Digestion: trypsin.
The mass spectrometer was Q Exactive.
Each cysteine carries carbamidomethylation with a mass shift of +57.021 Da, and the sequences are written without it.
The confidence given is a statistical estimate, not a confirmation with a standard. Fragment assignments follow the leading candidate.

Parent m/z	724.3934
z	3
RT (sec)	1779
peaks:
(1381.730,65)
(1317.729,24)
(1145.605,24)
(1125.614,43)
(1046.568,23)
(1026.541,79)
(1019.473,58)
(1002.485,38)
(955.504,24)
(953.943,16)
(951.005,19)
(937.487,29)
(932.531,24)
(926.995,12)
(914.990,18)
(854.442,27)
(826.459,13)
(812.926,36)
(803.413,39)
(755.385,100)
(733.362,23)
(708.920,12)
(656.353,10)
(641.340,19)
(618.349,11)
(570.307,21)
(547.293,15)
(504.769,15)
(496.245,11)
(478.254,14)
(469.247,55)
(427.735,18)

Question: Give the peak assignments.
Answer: 932.53 y9, 1046.57 y10 +N, 1317.73 y13 +TAV, 570.31 b5, 641.34 b6 +A, 755.39 b7 +N, 854.44 b8 +V, 427.74 b8(2+), 955.50 b9 +T, 478.25 b9(2+), 1026.54 b10 +A, 1125.61 b11 +V, 1381.73 b14 +NAA, 812.93 b16(2+) +KD, 914.99 b18(2+) +FG, 937.49 b9-H2O, 469.25 b9-H2O(2+), 504.77 b10-H2O(2+), 826.46 a8

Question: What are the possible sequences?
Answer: RINGEANVTAVNAAKDFGVPK (confidence 99%)